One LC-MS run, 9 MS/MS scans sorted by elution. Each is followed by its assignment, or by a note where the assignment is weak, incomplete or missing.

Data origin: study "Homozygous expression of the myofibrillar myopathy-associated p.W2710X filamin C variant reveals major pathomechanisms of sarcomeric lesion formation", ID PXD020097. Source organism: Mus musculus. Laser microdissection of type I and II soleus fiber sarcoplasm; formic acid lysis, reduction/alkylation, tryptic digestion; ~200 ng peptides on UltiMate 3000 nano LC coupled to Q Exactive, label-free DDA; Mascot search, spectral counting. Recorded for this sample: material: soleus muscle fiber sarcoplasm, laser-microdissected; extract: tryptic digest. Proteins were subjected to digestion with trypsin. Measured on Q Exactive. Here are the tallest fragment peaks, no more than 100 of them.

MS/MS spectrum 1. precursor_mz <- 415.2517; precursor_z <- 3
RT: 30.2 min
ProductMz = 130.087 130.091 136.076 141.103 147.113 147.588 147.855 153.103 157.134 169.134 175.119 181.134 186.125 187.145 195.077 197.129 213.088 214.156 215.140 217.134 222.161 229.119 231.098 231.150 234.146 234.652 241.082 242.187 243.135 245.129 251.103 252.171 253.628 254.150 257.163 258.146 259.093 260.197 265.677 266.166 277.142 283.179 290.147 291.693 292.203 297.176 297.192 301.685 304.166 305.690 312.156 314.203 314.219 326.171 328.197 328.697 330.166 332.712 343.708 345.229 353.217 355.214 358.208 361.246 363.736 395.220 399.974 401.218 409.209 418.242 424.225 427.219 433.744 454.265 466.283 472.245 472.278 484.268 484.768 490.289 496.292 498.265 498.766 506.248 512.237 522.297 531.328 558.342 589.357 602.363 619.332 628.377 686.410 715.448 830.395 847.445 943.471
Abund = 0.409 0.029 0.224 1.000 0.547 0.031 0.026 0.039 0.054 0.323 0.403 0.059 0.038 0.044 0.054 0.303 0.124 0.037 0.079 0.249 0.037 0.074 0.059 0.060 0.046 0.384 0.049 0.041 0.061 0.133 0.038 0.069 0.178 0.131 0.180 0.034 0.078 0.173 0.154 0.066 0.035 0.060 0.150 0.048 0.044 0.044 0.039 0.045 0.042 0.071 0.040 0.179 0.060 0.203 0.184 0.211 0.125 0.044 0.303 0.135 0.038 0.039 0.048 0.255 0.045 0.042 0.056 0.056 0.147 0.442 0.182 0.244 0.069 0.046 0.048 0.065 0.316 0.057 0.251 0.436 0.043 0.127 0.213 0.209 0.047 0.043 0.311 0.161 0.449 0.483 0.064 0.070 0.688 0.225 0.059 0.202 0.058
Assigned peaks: 130.087 y(1)-NH3, 147.113 y(1), 186.125 b(1), 242.187 y(2)-H2O, 260.197 y(2), 297.192 b(2)-NH3, 312.156 internal-VET-H2O, 314.219 b(2), 326.171 internal-PVE, 328.197 b(5)++, 330.166 internal-VET, 343.708 y(6)++, 361.246 y(3), 427.219 internal-PVET, 433.744 b(7)-NH3++, 472.278 y(4)-H2O, 484.268 b(8)-NH3++, 490.289 y(4), 558.342 b(4), 589.357 y(5), 686.410 y(6)
Possible identities:
#1 (+57.02)-KKPFPVETLK, 65%
#2 K(+57.02)KPFPVETLK, 20%
Same sequence; the site is what is uncertain.

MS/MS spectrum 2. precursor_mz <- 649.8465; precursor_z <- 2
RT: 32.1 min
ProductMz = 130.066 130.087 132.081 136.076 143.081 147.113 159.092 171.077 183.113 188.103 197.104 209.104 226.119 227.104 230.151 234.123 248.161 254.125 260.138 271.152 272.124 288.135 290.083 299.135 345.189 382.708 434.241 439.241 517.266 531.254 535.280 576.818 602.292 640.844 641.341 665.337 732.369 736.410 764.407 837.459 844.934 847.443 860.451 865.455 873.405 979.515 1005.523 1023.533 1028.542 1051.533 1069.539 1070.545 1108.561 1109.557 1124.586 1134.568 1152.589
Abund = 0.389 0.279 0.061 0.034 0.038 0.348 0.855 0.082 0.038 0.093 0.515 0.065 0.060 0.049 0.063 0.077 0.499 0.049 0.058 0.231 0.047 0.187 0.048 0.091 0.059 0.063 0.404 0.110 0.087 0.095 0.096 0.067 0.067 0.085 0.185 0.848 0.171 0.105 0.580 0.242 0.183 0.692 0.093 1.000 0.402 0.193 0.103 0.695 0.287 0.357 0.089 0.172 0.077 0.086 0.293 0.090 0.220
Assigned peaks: 130.087 y(1)-NH3, 147.113 y(1), 159.092 Imm-W, 227.104 internal-PE, 230.151 y(2)-H2O, 248.161 y(2), 254.125 b(2)-NH3, 260.138 b(5)-NH3++, 271.152 b(2), 288.135 internal-TW, 382.708 b(7)++, 434.241 y(3), 439.241 b(4), 517.266 b(9)-H2O++, 640.844 precursor-H2O++, 665.337 b(6), 736.410 a(7), 764.407 b(7), 837.459 a(8), 847.443 b(8)-H2O, 860.451 y(7), 865.455 b(8), 1023.533 a(9), 1028.542 y(9), 1051.533 b(9), 1124.586 a(10), 1134.568 b(10)-H2O, 1152.589 b(10)
Possible identities:
#1 (+57.02)-GRPAPEVTWTK, 50%

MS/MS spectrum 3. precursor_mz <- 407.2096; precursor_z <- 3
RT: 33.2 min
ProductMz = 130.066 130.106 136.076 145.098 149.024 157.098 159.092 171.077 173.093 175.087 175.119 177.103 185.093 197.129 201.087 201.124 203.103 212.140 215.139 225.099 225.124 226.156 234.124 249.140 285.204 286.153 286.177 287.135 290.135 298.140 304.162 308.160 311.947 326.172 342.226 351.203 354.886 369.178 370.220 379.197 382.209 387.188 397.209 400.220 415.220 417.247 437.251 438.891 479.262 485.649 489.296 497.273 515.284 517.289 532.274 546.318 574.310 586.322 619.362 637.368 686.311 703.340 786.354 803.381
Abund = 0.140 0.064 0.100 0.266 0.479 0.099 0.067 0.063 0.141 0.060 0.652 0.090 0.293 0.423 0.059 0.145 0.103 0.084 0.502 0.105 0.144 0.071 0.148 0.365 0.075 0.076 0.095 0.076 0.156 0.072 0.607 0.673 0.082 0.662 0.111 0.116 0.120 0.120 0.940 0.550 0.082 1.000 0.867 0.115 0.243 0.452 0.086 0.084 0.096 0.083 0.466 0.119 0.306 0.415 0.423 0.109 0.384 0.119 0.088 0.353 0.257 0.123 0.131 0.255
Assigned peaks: 175.119 y(1), 177.103 b(3)-NH3++, 285.204 a(2), 286.153 y(2)-H2O, 287.135 y(2)-NH3, 304.162 y(2), 342.226 a(3), 370.220 b(3), 400.220 y(3)-NH3, 417.247 y(3), 489.296 a(4), 517.289 b(4), 532.274 y(4), 546.318 a(5), 574.310 b(5), 686.311 y(6)-NH3, 703.340 y(6), 786.354 b(7)-NH3, 803.381 b(7)
Possible identities:
#1 (+57.02)-RVGFGNDLER, 70%

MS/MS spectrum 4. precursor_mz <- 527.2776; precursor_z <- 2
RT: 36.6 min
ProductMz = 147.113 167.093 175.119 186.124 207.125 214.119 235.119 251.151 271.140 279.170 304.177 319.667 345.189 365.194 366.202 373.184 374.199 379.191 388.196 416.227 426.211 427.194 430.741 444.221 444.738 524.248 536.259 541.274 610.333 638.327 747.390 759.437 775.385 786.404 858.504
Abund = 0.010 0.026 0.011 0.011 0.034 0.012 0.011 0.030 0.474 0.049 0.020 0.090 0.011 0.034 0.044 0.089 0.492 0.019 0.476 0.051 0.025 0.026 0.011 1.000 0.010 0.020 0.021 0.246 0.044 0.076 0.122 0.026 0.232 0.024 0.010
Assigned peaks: 207.125 internal-PH-CO, 235.119 internal-PH, 251.151 internal-HI, 271.140 b(5)++, 279.170 y(2), 319.667 b(6)++, 345.189 a(3), 373.184 b(3), 379.191 b(7)-H2O++, 388.196 b(7)++, 416.227 y(3), 426.211 b(4)-H2O, 427.194 b(4)-NH3, 444.221 b(4), 444.738 b(8)++, 524.248 b(5)-NH3, 541.274 b(5), 610.333 y(5), 638.327 b(6), 747.390 a(7), 775.385 b(7)
Possible identities:
#1 RSEAPPHIF, 99%
Cleavages seen: 6 of 8

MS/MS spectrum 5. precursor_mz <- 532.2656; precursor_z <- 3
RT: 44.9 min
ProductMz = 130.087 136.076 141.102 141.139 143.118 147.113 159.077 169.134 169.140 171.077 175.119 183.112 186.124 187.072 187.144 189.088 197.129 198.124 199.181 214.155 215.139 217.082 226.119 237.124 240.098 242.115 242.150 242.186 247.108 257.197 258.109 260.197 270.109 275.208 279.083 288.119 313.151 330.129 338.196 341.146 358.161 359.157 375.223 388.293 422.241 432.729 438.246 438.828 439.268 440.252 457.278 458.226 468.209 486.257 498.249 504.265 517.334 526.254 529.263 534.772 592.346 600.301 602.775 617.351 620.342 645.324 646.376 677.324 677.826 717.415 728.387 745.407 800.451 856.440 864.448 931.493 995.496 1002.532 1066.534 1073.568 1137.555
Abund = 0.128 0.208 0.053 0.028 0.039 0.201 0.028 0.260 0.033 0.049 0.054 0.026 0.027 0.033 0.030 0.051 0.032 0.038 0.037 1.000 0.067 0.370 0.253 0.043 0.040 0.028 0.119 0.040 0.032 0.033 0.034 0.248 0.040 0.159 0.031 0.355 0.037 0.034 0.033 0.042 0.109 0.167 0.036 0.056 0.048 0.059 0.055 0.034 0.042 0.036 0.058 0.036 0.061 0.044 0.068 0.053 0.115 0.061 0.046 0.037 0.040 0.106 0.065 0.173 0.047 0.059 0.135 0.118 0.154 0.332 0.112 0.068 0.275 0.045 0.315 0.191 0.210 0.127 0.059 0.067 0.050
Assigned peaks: 130.087 y(1)-NH3, 147.113 y(1), 159.077 internal-DA-CO, 187.072 internal-DA, 187.144 internal-IT-CO, 189.088 internal-TD-CO, 197.129 internal-IT-H2O, 214.155 a(2), 215.139 internal-IT, 217.082 internal-TD, 242.150 b(2), 242.186 internal-LK, 257.197 y(2)-H2O, 258.109 internal-DAA, 270.109 internal-TDA-H2O, 275.208 y(2), 279.083 internal-MM(+15.99), 288.119 internal-TDA, 330.129 internal-AEE, 359.157 internal-TDAA, 388.293 y(3), 432.729 y(7)++, 458.226 b(4), 498.249 y(8)++, 517.334 y(4), 529.263 b(5), 600.301 b(6), 645.324 y(12)-CH4SO++, 646.376 y(5), 677.324 y(12)++, 677.826 y(12)++ M+1, 717.415 y(6), 800.451 y(7)-CH4SO, 864.448 y(7), 931.493 y(8)-CH4SO, 995.496 y(8), 1002.532 y(9)-CH4SO, 1066.534 y(9), 1073.568 y(10)-CH4SO, 1137.555 y(10)
Possible identities:
#1 (+57.02)-AITDAAMM(+15.99)AEELKK, 75%

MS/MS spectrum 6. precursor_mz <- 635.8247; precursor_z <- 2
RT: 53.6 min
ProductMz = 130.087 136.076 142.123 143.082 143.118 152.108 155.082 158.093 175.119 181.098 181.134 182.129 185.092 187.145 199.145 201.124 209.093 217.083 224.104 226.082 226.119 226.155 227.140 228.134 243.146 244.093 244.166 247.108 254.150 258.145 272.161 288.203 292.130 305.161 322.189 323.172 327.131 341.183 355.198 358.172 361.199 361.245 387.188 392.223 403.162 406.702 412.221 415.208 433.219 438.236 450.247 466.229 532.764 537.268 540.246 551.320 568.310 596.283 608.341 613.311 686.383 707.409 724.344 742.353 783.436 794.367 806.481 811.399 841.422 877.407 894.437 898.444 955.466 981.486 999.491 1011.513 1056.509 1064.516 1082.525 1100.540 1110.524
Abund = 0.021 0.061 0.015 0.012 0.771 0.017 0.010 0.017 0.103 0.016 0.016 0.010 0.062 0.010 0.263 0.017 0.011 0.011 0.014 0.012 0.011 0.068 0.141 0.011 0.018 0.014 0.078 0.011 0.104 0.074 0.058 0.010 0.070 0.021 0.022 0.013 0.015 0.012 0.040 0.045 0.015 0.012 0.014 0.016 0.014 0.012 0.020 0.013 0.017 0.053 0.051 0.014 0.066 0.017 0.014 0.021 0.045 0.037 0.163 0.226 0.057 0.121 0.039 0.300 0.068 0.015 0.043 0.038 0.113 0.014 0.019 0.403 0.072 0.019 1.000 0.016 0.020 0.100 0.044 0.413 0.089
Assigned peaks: no ion series assigned
Possible identities: none found

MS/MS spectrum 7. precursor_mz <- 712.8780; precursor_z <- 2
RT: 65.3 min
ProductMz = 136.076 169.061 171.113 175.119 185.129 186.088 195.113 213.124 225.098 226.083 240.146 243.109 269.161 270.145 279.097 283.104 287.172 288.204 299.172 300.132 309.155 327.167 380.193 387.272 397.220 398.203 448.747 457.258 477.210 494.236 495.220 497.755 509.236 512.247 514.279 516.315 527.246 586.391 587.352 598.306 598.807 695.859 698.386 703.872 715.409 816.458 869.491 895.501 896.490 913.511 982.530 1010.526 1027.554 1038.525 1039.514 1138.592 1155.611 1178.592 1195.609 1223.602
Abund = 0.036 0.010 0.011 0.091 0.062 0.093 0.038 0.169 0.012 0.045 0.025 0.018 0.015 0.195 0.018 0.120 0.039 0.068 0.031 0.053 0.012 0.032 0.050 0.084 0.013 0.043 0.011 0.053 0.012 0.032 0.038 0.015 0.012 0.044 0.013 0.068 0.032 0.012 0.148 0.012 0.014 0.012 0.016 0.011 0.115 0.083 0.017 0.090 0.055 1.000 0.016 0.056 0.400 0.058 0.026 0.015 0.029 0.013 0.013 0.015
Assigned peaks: 171.113 internal-LG, 175.119 y(1), 185.129 a(2), 186.088 internal-GQ, 195.113 b(2)-H2O, 213.124 b(2), 243.109 internal-QN, 270.145 b(3), 288.204 y(2), 299.172 internal-LGQ, 300.132 internal-GQN, 309.155 internal-PTQ-H2O, 327.167 internal-PTQ, 380.193 b(4)-H2O, 387.272 y(3), 398.203 b(4), 448.747 y(8)-NH3++, 457.258 y(8)++, 494.236 b(5)-H2O, 495.220 b(5)-NH3, 512.247 b(5), 514.279 y(9)++, 516.315 y(4), 527.246 internal-PTQAE, 587.352 y(5), 598.306 y(11)-NH3++, 598.807 y(11)-NH3++ M+1, 698.386 y(6)-NH3, 703.872 precursor-H2O++, 715.409 y(6), 816.458 y(7), 895.501 y(8)-H2O, 896.490 y(8)-NH3, 913.511 y(8), 1010.526 y(9)-NH3, 1027.554 y(9), 1138.592 y(10)-NH3, 1155.611 y(10), 1195.609 y(11)-NH3
Possible identities:
#1 (+27.99)-ALGQNPTQAEVLR, 75%

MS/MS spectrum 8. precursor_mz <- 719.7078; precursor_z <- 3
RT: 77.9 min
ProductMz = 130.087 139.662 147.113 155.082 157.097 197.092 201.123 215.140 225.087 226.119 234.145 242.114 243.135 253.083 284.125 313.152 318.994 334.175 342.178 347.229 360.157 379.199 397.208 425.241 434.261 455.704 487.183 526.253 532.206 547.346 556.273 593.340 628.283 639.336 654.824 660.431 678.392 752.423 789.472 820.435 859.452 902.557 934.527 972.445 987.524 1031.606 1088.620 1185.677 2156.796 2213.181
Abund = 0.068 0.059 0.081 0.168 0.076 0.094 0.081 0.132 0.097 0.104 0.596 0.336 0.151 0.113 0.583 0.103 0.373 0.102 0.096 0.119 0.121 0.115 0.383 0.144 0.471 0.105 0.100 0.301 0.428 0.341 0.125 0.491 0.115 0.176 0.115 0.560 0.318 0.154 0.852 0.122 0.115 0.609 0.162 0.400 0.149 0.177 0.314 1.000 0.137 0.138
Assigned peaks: 130.087 y(1)-NH3, 147.113 y(1), 155.082 internal-PG, 201.123 internal-LS, 215.140 internal-EL-CO, 226.119 internal-QP, 234.145 y(2), 242.114 a(2), 243.135 internal-EL, 284.125 internal-PGE, 313.152 internal-PSQ, 347.229 y(3), 360.157 internal-PFD, 397.208 internal-PGEL, 434.261 y(4), 526.253 internal-PGELE, 532.206 b(4), 547.346 y(5), 593.340 y(11)++, 628.283 b(11)++, 639.336 internal-PGELEI, 660.431 y(6), 789.472 y(7), 902.557 y(8), 972.445 b(8), 1031.606 y(9), 1088.620 y(10), 1185.677 y(11)
Possible identities:
#1 (+57.02)-DPFDKPSQPGELEILSISK, 70%

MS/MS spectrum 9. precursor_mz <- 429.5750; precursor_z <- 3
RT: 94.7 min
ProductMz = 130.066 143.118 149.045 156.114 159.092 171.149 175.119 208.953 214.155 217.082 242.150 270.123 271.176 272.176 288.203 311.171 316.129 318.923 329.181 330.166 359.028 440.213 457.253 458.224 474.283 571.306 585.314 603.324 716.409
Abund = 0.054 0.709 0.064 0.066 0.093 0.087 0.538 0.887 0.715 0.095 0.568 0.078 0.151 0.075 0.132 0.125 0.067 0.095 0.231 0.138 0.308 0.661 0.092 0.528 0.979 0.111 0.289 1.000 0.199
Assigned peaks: 143.118 a(1), 159.092 Imm-W, 175.119 y(1), 214.155 a(2), 217.082 internal-SE, 242.150 b(2), 271.176 y(2)-NH3, 288.203 y(2), 311.171 b(3)-H2O, 316.129 internal-EW, 329.181 b(3), 330.166 internal-SEL, 440.213 b(4)-H2O, 457.253 y(3)-NH3, 458.224 b(4), 474.283 y(3), 571.306 b(5), 585.314 y(4)-H2O, 603.324 y(4), 716.409 y(5)
Possible identities:
#1 (+57.02)-LASELLEWIR, 75%